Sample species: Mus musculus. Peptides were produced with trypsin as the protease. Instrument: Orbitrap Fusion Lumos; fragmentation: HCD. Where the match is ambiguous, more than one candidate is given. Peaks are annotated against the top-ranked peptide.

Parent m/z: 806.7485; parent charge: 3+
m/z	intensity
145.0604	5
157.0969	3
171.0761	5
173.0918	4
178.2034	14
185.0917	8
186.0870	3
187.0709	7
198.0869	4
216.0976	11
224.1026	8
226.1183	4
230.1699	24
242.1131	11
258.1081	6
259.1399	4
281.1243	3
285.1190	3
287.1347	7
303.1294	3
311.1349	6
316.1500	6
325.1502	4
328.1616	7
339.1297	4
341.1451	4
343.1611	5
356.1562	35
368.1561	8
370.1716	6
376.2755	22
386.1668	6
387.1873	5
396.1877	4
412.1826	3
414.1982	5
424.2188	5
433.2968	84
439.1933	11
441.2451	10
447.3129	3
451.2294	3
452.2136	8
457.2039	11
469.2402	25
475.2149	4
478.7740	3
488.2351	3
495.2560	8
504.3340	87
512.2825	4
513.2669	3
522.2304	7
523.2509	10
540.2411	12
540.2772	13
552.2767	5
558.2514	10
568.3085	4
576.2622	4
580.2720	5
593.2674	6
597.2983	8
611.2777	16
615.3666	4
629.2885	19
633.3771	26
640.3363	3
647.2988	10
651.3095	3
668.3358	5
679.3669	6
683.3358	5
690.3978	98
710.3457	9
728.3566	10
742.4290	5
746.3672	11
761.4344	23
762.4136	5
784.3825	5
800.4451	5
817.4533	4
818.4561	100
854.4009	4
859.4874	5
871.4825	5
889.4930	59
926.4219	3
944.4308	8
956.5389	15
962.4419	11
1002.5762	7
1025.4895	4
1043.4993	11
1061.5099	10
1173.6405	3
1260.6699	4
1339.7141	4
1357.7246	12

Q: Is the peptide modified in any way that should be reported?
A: Yes, this peptide has a TMT 6/10/11-plex tag on K25.

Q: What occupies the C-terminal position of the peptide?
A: Lysine, K.

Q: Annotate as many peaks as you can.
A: 818.46 y7, 690.40 y5, 504.33 y3, 433.30 y2, 889.49 y8, 356.16 int PSGN, 633.38 y4, 469.24 int PSGNL, 230.17 tag ion, 761.43 y6, 376.28 y1, 629.29 b8-H2O, 540.28 int PSGNLA, 1357.72 y13, 746.37 b9, 962.44 b11, 1043.50 b12-H2O, 216.10 b3, 457.20 b6-H2O, 242.11 int PSG, 728.36 b9-H2O, 1061.51 b12, 558.25 b7-H2O, 647.30 b8, 185.09 int PS, 944.43 b11-H2O, 224.10 int PSG-H2O, 187.07 int GE, 1002.58 y9, 679.37 y13^2, 258.11 int AGE, 316.15 int VTD, 386.17 b5-H2O, 387.19 int AVTD, 145.06 b2, 800.45 y7-H2O, 871.48 y8-H2O, 475.21 b6, 198.09 b3-H2O, 615.37 y4-H2O, 576.26 b7, 1260.67 y12, 173.09 int TA, 1339.71 y13-H2O, 157.10 int PS-CO, 1173.64 y11, 285.12 b4-H2O, 303.13 b4, 186.09 int GAG

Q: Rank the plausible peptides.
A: SGASTATAVTDVPSGNLAGAGEAGK(tmt) (99%)

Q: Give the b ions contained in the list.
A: b2, b3, b4, b6, b7, b8, b9, b11 and b12.